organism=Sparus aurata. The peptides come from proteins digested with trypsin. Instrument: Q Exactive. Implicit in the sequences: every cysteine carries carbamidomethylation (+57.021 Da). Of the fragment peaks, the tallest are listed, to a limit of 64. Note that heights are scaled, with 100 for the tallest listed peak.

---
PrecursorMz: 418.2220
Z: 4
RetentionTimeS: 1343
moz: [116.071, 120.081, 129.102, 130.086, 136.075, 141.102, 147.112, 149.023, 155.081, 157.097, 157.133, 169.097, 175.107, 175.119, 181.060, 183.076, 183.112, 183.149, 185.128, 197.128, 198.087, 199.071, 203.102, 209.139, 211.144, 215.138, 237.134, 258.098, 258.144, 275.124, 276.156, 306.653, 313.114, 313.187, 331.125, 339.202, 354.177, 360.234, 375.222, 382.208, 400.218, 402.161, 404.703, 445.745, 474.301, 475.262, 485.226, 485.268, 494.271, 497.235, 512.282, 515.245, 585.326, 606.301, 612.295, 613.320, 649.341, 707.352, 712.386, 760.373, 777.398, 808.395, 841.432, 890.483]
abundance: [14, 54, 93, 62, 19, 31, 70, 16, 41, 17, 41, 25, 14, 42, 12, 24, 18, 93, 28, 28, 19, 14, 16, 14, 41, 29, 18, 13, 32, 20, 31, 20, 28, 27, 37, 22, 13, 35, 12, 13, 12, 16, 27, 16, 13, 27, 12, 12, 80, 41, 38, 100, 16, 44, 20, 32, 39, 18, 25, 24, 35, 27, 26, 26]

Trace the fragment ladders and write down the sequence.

Precursor (4+) at m/z 418.2220: neutral mass 1668.859 Da.

The y ladder begins at 19.018 (water plus a proton) and is read from the C-terminus:
y1 147.112: +128.094 = K
y2 276.156: +129.044 = E
y3 375.222: +99.066 = V
y4 512.282: +137.060 = H
y5 649.341: +137.059 = H
y6 777.398: +128.057 = Q
y7 890.483: +113.085 = L/I
Gap from the last y ion to MH+: 779.38 = a gap (residues unknown)

From the N-terminus, the b series, with one proton (1.007) as its origin:
b2 185.128: +184.121 = possibly A + L/I (order not shown)
b3 313.187: +128.059 = Q
b4 400.218: +87.031 = S
b5 515.245: +115.027 = D
b6 612.295: +97.050 = P

From b 612.295, y 890.483 and the neutral mass: 168.10 = possibly A + P (order not shown)

These steps get as far as <gap 184.121>QSDP<gap 168.10>LQHHVEK, leaving the gaps open. I and L are not distinguished.

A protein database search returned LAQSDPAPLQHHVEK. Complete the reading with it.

184.121 Da is LA, whose residues add up to 184.121.
168.10 Da is AP, whose residues add up to 168.090.
The whole peptide comes to 1668.858 Da, against 1668.859 measured.

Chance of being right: 99%
Peak labels:
mz,ion
129.102,y1-18
130.086,y1-17
147.112,y1
157.133,a2
185.128,b2
258.144,y2-18
276.156,y2
313.114,internal QSD-18
313.187,b3
331.125,internal QSD
339.202,internal PLQ
375.222,y3
382.208,b4-18
400.218,b4
402.161,internal AQSD
445.745,y7^2+
485.268,y8-18^2+
494.271,y8^2+
497.235,b5-18
512.282,y4
515.245,b5
612.295,b6
613.320,internal PLQHH
649.341,y5
712.386,internal PLQHHV
760.373,y6-17
777.398,y6
890.483,y7